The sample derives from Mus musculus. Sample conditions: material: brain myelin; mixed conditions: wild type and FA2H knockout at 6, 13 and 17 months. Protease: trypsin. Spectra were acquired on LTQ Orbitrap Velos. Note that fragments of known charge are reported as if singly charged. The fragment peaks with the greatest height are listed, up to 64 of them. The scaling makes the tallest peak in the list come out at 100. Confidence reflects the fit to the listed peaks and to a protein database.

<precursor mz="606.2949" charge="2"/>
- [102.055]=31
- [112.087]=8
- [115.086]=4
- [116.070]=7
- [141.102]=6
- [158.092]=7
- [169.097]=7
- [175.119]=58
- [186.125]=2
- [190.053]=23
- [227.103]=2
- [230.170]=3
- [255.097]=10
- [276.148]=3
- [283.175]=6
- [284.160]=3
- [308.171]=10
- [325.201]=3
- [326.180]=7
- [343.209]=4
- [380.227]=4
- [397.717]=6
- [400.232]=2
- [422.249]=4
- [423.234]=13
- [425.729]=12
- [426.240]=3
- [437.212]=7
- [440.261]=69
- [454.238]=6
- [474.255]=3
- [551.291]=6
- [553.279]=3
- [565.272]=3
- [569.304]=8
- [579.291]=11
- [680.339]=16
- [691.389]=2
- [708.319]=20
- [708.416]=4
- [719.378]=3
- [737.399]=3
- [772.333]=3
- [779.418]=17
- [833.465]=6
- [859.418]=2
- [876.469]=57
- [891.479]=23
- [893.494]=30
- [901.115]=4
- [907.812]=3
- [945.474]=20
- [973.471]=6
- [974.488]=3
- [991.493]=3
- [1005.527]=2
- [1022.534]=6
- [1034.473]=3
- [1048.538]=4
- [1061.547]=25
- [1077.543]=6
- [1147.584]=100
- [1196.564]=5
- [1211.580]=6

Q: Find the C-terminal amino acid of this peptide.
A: R (arginine).

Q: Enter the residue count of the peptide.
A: 10 amino acid residues.

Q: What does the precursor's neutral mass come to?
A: 1210.575 Da, i.e. (m/z − 1.00728) × 2.

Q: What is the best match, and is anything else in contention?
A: [Acetyl]-M[Oxidation]EPAREPPAR
Reliability: firm, 99%

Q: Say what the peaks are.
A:
mz,ion
102.055,Imm-E
112.087,Imm-R-17
141.102,internal-PA-28
158.092,y1-17
169.097,internal-PA
175.119,y1
190.053,b1
227.103,internal-EP
255.097,b2-64
276.148,y5-18(2+)
325.201,y3-18
326.180,y3-17
343.209,y3
422.249,y4-18
423.234,y4-17
440.261,y4
454.238,internal-EPAR
551.291,y5-18
569.304,y5
579.291,b5-64
772.333,b6
779.418,y7-17
876.469,y8-17
893.494,y8
973.471,b9-64
1022.534,y9
1211.580,precursor

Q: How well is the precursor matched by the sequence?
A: That is an error of -1.0 ppm, since the calculated m/z is 606.2955.

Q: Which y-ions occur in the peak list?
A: y1, y3, y4, y5, y8 and y9.